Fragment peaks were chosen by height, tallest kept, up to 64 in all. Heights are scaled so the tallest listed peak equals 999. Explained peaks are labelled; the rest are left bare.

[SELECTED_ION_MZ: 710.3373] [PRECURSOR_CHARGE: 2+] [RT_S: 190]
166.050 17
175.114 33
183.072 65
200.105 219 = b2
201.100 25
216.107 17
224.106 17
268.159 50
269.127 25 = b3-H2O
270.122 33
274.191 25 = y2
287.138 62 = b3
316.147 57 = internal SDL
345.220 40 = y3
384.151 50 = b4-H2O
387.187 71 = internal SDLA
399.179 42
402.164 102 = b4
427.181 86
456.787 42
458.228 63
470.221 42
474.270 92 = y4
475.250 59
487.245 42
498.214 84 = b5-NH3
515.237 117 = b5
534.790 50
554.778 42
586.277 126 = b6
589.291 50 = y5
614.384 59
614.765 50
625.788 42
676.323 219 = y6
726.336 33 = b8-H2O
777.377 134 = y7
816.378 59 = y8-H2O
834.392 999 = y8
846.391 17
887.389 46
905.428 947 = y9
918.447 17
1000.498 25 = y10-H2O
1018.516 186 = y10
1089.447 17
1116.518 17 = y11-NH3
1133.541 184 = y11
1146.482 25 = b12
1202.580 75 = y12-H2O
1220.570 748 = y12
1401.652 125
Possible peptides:
#1 AQSDLAGTSDEAVR: 99%
Mods: none | Molecular formula: C56H94N18O25 | Precursor error: -2.6 ppm | Share of listed intensity explained: 81% | Backbone bonds with an ion: 11 of 13 | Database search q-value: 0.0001 | From protein: ATP synthase F(1) complex subunit delta, mitochondrial (A0A8C4F7J7) | Protein's organism: Dicentrarchus labrax | Order not fixed by the main ion series: A1-Q2, V13-R14

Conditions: Sample organism: Dicentrarchus labrax. Conditions of this sample: run type: pooled QC. Protease: trypsin. Mass spectrometer: TripleTOF 5600.